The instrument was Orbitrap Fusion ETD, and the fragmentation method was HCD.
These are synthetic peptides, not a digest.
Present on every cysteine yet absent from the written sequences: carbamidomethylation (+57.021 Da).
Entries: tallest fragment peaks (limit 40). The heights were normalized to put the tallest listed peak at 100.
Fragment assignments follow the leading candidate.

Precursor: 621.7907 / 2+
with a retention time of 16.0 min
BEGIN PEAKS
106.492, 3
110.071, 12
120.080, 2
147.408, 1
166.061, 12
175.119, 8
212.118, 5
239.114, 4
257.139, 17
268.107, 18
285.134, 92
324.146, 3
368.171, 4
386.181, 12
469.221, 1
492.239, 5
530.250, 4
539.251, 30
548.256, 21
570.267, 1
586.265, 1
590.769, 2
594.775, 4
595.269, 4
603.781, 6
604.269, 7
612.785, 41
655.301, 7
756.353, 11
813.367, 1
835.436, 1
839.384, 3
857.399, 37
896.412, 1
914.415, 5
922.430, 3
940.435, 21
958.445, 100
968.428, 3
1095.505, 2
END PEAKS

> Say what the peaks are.
175.119 (y1+); 492.239 (y4+); 655.301 (y5+); 756.353 (y6+); 857.399 (y7+); 958.445 (y8+); 1095.505 (y9+); 548.256 (y9++); 285.134 (b2+); 386.181 (b3+); 839.384 (y7-H2O+); 940.435 (y8-H2O+); 539.251 (y9-H2O++); 368.171 (b3-H2O+); 469.221 (b4-H2O+); 570.267 (b5-H2O+); 257.139 (a2+); 612.785 (parent-H2O++); 239.114 (int. HT); 110.071 (imm H); 120.080 (imm F)

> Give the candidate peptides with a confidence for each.
FHTTTYSTER
Estimated probability: 0.99

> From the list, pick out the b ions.
b2 and b3.